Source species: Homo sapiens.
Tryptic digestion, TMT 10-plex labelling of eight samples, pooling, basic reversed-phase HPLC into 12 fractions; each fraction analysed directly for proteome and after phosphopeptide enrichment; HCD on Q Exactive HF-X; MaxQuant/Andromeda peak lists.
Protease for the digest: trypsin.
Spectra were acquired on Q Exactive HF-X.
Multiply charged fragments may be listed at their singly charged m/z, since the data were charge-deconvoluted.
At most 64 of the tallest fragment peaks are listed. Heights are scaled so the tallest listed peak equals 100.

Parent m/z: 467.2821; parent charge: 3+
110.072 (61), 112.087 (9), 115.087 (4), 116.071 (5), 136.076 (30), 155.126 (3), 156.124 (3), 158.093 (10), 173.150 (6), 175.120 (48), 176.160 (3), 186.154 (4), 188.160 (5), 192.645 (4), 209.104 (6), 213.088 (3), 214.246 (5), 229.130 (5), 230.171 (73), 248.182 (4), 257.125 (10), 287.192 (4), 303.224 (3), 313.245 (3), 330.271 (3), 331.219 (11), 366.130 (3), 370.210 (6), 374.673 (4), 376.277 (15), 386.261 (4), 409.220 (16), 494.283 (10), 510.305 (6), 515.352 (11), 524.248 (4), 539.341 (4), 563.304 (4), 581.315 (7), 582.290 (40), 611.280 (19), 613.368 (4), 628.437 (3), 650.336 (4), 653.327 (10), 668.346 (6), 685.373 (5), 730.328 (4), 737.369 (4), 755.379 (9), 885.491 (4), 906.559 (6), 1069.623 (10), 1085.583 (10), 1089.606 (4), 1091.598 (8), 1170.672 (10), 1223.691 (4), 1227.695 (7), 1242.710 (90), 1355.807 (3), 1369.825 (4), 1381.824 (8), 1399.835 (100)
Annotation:
mz,ion
175.120,y1
906.559,y6
1069.623,y7
331.219,b1
494.283,b2
581.315,b3
668.346,b4
755.379,b5
613.368,b7^2+
158.093,y1-NH3
515.352,y2-NH3
628.437,y3-NH3
563.304,b3-H2O
650.336,b4-H2O
737.369,b5-H2O
303.224,a1
1399.835,p
112.087,imm R-NH3
136.076,imm Y
230.171,tag ion
Possible identities:
1. [TMT6plex]-TYSSSLK[TMT6plex]R (secure)
Theoretical neutral mass: 1398.8237 Da; Precursor mass error: +0.6 ppm; Matched intensity: 45%; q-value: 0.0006; Observed mass: 1398.824 Da